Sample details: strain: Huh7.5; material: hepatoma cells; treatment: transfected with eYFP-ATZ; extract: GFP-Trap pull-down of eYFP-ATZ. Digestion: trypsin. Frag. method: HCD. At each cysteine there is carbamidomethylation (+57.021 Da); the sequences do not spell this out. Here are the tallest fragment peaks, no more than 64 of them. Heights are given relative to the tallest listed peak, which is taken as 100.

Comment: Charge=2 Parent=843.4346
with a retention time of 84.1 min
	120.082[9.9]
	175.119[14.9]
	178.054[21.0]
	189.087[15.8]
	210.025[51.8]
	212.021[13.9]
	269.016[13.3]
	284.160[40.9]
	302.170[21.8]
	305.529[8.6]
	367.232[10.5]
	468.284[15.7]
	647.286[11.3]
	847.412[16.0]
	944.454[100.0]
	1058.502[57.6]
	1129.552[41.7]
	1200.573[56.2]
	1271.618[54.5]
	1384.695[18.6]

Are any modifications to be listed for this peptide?
Nope.

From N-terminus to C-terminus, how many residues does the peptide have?
It has 16 residues.

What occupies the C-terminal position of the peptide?
Arginine, symbol R.

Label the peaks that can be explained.
175.119 -> y1 +R, 647.286 -> y5, 847.412 -> y7 +IS, 944.454 -> y8 +P, 1058.502 -> y9 +N, 1200.573 -> y11 +AA, 1271.618 -> y12 +A, 1384.695 -> y13 +L, 189.087 -> b2 +TS, 302.170 -> b3 +I, 284.160 -> b3-H2O, 468.284 -> b5-H2O

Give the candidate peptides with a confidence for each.
- TSILAAANPISGHYDR: 99%

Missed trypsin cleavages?
It has none.

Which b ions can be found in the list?
b2 and b3.